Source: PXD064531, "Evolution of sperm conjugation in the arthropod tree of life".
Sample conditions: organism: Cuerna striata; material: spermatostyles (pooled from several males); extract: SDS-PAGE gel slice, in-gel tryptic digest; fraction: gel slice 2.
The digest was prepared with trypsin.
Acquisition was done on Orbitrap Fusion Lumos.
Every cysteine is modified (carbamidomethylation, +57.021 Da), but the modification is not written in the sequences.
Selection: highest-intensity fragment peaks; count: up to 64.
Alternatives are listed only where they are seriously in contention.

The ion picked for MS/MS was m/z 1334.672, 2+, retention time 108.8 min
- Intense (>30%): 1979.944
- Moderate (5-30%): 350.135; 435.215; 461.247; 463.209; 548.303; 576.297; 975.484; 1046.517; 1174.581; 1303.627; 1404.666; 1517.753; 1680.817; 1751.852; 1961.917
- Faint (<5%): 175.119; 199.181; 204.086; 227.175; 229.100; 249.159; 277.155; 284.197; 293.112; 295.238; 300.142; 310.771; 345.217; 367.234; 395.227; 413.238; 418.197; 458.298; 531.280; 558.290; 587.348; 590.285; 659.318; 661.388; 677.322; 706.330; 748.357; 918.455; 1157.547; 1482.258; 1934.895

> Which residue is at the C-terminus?
Arginine, i.e. R.

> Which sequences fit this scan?
LLYEGIPMAYLTEQAGGLASEGTQR
P(correct): 0.99

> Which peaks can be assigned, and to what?
175.119 [y1], 199.181 [a2], 227.175 [b2], 229.100 [internal PM], 249.159 [internal LY-CO], 277.155 [internal LY], 293.112 [internal YE], 350.135 [internal YEG], 461.247 [y4], 548.303 [a5], 558.290 [b5-H2O], 576.297 [b5], 590.285 [y5], 659.318 [y6-H2O], 677.322 [y6], 748.357 [y7], 918.455 [y9], 975.484 [y10], 1046.517 [y11], 1157.547 [y12-NH3], 1174.581 [y12], 1303.627 [y13], 1404.666 [y14], 1517.753 [y15], 1680.817 [y16], 1751.852 [y17], 1961.917 [y19-H2O], 1979.944 [y19]

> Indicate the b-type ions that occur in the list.
b2 and b5.

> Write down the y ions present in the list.
y1, y4, y5, y6, y7, y9, y10, y11, y12, y13, y14, y15, y16, y17 and y19.

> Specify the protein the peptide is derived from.
Fructose-1,6-bisphosphatase isozyme 2 (g.32599, A0A1B6FUN3, Cuerna arida), residues 281 to 305.

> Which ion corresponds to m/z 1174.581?
m/z 1174.581 is due to y12, that is, the last 12 residues (QAGGLASEGTQR), charge 1+.